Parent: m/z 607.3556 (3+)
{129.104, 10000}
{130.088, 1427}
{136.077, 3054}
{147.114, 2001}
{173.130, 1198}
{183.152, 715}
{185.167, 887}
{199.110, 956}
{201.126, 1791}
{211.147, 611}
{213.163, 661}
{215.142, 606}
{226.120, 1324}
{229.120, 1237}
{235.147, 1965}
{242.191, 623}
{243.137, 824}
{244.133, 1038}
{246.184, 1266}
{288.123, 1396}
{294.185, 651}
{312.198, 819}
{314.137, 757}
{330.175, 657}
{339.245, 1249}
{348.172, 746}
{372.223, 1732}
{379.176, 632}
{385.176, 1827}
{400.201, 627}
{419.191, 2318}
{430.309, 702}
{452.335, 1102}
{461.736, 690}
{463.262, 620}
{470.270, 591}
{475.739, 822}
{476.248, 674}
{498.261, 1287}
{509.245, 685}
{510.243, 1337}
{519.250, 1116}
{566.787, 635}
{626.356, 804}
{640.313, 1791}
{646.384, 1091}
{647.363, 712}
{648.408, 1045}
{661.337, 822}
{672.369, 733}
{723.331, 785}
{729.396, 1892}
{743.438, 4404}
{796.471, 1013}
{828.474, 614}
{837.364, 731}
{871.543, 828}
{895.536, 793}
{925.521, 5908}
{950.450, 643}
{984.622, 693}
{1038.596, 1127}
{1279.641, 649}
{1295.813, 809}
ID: LDSGAPIKIPVGPETLGR, probability 85%; other, probability 15%
Modifications: none; Calculated mass: 1819.0203 Da; Explained intensity: 19%; Bonds covered: 6 of 17; Termini: one end was not made by the enzyme; Stretches of unproven order: L1-D2, S3-K8, P13-R18
Marked peaks: [(672.369, "y6"), (729.396, "y7"), (828.474, "y8"), (925.521, "y9"), (463.262, "y9++"), (1038.596, "y10"), (796.471, "y16++"), (229.120, "b2"), (895.536, "b9"), (201.126, "a2")]

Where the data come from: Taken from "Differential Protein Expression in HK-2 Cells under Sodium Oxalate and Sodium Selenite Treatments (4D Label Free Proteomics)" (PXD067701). organism=Homo sapiens. Conditions of this sample: strain: HK-2; material: cells. Enzymatic digestion was performed using trypsin. Spectra were acquired by HCD fragmentation; the instrument was Q Exactive.